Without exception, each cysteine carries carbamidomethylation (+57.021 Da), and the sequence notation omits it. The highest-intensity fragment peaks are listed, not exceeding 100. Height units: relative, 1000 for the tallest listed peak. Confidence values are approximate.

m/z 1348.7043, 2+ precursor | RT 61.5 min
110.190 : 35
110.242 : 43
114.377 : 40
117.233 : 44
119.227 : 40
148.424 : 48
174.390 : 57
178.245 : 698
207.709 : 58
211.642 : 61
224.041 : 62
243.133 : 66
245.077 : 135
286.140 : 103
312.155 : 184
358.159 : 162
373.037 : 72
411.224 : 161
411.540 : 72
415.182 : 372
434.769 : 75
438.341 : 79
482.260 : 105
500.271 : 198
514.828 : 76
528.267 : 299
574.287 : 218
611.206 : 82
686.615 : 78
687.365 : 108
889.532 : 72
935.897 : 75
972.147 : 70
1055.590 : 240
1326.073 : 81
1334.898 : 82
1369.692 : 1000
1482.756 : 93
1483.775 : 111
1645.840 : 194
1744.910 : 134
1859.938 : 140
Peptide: GIDEIIPVDVYIPGCPPRPEAIIY
Estimated probability: 0.90
Mods: only the fixed ones | Monoisotopic mass: 2695.3931 Da | Error: +0.3 ppm | Bonds covered: 8 of 23 | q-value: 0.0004 | Protein match: NADH-quinone oxidoreductase subunit B (nuoB, A0A0H5BMP9) | Location: 144-167 | Neutral mass: 2695.394 Da
Fragment ions: 243.133 [int EI], 245.077 [int DE], 286.140 [b_3], 312.155 [int PVD], 358.159 [int IDE], 411.224 [int PVDV], 415.182 [b_4], 500.271 [a_5], 528.267 [b_5], 574.287 [int PVDVY], 687.365 [y_6-H2O], 1055.590 [y_9], 1369.692 [y_12], 1645.840 [y_14], 1744.910 [y_15], 1859.938 [y_16]

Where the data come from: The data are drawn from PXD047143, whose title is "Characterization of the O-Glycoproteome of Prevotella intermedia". The sample was sourced from Prevotella intermedia ATCC 25611 = DSM 20706. Recorded for this sample: strain: ATCC 25611. Peptides were produced with trypsin as the protease. The instrument was Orbitrap Fusion Lumos.